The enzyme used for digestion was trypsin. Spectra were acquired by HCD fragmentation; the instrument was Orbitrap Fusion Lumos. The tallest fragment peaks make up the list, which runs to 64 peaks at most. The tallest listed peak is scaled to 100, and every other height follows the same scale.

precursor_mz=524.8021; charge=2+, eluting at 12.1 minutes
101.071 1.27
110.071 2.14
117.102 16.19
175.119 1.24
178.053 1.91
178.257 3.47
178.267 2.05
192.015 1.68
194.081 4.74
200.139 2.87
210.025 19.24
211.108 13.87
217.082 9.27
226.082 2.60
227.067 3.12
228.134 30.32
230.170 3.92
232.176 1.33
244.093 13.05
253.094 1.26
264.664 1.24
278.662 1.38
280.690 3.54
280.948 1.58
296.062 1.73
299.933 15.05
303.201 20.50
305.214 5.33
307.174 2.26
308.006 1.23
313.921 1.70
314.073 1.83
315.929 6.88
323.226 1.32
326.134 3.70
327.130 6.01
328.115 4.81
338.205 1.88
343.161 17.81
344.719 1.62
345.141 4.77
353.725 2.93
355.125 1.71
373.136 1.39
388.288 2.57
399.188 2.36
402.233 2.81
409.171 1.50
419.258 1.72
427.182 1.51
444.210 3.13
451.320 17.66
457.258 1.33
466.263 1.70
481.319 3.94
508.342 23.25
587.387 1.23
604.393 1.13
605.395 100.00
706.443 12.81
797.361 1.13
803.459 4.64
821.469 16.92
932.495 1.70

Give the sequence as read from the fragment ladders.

For the precursor at m/z 524.8021 in charge state 2+, the neutral mass is 1047.590 Da.

We read the y series from the C-terminus, starting from water plus a proton (19.018):
y1 451.320: +432.302 = K(+304.21)
y2 508.342: +57.022 = G
y3 605.395: +97.053 = P
y4 706.443: +101.048 = T
y5 821.469: +115.026 = D
Remaining mass between the last y ion and MH+: 227.13 = a mass that would fit A + R, or L/I + N, or Q + V

Reading the b ions from the N-terminus, with a proton (1.007) as the start:
b2 228.134: +227.127 = a mass that would fit A + R, or L/I + N, or Q + V
b3 343.161: +115.027 = D
b4 444.210: +101.049 = T
From the last b ion up to MH+ less water: 586.38 = residues left unassigned

These steps get as far as <gap 227.127>DTPGK[+304.2071], leaving the gaps open.

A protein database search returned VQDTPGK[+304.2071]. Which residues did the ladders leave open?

The gap of 227.127 is VQ, calculated 227.127.
Calculated mass 1047.589 Da; observed 1047.590 Da.

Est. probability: 98%
Peak labels: 451.32 [y1] | 508.34 [y2] | 605.40 [y3] | 706.44 [y4] | 353.73 [y4++] | 821.47 [y5] | 228.13 [b2] | 343.16 [b3] | 444.21 [b4] | 587.39 [y3-H2O] | 344.72 [y4-H2O++] | 803.46 [y5-H2O] | 402.23 [y5-H2O++] | 932.50 [y6-NH3] | 466.26 [y6-H2O++] | 211.11 [b2-NH3] | 326.13 [b3-NH3] | 427.18 [b4-NH3] | 200.14 [a2] | 217.08 [DT internal] | 244.09 [QD internal] | 327.13 [QDT-H2O internal] | 345.14 [QDT internal] | 101.07 [imm. Q] | 305.21 [intact tag]